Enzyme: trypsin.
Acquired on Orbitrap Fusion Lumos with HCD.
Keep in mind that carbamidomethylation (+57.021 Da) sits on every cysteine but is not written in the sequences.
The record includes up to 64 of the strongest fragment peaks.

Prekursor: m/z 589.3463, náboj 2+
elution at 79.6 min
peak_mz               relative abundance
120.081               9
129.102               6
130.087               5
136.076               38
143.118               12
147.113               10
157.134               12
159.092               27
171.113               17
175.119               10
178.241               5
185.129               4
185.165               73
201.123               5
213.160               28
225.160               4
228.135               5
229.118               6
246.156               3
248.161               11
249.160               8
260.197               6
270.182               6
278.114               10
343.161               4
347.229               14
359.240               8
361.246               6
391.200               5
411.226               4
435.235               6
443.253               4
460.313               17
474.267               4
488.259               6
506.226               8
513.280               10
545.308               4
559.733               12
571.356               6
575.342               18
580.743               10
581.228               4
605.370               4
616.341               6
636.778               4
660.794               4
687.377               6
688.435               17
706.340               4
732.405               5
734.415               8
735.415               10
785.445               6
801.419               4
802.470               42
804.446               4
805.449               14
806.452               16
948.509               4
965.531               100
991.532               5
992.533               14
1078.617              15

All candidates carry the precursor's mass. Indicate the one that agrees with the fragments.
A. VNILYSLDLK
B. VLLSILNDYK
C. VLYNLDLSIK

Which one? C, VLYNLDLSIK.

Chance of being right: 99%
Fragment annotation: 147.113 -> y_1, 260.197 -> y_2, 347.229 -> y_3, 460.313 -> y_4, 575.342 -> y_5, 802.470 -> y_7, 965.531 -> y_8, 1078.617 -> y_9, 213.160 -> b_2, 129.102 -> y_1-H2O, 130.087 -> y_1-NH3, 785.445 -> y_7-NH3, 948.509 -> y_8-NH3, 474.267 -> y_8-H2O++, 185.165 -> a_2, 201.123 -> internal-LS, 228.135 -> internal-NL, 229.118 -> internal-LD, 278.114 -> internal-YN, 343.161 -> internal-NLD, 391.200 -> internal-LYN, 506.226 -> internal-YNLD, 136.076 -> immonium Y